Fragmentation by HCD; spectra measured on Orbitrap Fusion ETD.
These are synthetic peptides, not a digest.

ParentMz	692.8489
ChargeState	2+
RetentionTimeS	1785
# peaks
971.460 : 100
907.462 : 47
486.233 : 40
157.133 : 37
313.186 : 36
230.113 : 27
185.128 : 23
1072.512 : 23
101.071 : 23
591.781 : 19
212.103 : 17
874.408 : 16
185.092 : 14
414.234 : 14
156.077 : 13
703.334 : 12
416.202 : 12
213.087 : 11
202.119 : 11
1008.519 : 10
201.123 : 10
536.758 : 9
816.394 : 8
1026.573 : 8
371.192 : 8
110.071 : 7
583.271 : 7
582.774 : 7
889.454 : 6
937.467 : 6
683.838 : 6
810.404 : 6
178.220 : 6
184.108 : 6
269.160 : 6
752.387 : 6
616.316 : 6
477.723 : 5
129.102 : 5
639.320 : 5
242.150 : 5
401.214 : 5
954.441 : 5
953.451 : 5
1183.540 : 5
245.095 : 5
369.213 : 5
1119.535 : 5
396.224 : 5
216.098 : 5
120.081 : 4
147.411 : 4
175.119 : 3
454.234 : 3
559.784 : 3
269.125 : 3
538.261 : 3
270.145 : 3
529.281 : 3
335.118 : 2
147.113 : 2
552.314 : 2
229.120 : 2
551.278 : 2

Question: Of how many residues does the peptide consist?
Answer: 13 residues.

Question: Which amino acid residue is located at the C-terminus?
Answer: Histidine (H).

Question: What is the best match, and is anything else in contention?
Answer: AIQTPGNSSLM(ox)LH [0.99]

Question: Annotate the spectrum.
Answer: 971.460 (y(9)+), 907.462 (y(9)-CH4SO+), 486.233 (y(9)++), 157.133 (a(2)+), 313.186 (b(3)+), 230.113 (internal QT), 185.128 (b(2)+), 1072.512 (y(10)+), 101.071 (imm(Q)), 591.781 (y(11)-H2O++), 212.103 (internal QT-H2O), 874.408 (y(8)+), 414.234 (b(4)+), 156.077 (y(1)+), 202.119 (internal QT-CO), 1008.519 (y(10)-CH4SO+), 201.123 (internal SL), 536.758 (y(10)++), 110.071 (imm(H)), 683.838 (precursor-H2O++), 810.404 (y(8)-CH4SO+), 269.160 (y(2)+), 616.316 (y(5)+), 477.723 (y(9)-NH3++), 242.150 (internal IQ), 954.441 (y(9)-NH3+), 953.451 (y(9)-H2O+), 1183.540 (y(11)-NH3+), 396.224 (b(4)-H2O+), 454.234 (y(9)-CH4SO++), 269.125 (internal PGN), 529.281 (y(4)+), 552.314 (y(5)-CH4SO+), 551.278 (b(6)-NH3+)

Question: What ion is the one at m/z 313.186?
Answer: You are looking at b(3)+ at m/z 313.186, which corresponds to the first 3 residues (AIQ), charge 1+.

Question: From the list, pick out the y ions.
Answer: y1, y2, y4, y5, y8, y9 and y10.

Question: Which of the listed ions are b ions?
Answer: b2, b3 and b4.

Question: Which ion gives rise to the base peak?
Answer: The ion at m/z 971.460 is y(9)+, corresponding to the last 9 residues (PGNSSLMLH), charge 1+.